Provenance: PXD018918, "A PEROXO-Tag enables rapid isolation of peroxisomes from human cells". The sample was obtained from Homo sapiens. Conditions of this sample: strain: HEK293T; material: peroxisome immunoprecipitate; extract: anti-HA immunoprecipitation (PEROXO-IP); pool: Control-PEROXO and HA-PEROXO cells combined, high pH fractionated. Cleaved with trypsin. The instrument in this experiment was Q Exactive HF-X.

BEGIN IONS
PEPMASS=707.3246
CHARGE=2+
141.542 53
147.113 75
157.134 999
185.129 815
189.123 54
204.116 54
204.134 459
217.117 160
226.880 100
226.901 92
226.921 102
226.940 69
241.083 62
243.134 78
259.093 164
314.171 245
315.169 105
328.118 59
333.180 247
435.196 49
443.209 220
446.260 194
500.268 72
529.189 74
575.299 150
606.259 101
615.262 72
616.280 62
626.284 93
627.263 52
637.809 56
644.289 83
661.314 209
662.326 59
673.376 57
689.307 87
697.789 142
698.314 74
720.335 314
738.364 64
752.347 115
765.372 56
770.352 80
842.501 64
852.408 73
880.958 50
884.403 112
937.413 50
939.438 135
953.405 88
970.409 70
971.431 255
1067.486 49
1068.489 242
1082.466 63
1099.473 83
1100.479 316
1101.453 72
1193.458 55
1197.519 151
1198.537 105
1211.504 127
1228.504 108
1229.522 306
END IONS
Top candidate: ELAEWYFQDGR 98%
Theoretical neutral mass: 1412.6361 Da
Precursor mass error: -1.0 ppm
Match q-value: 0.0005
Organism: Homo sapiens
Neutral mass: 1412.635 Da
Order taken from the database: E1-L2, W5-F7, D9-R11
Peak identities:
* 1100.479 = y8
* 971.431 = y7
* 314.171 = b3
* 443.209 = b4
* 939.438 = b7
* 243.134 = b2
* 698.314 = precursor-H2O²⁺
* 1082.466 = y8-H2O
* 1067.486 = b8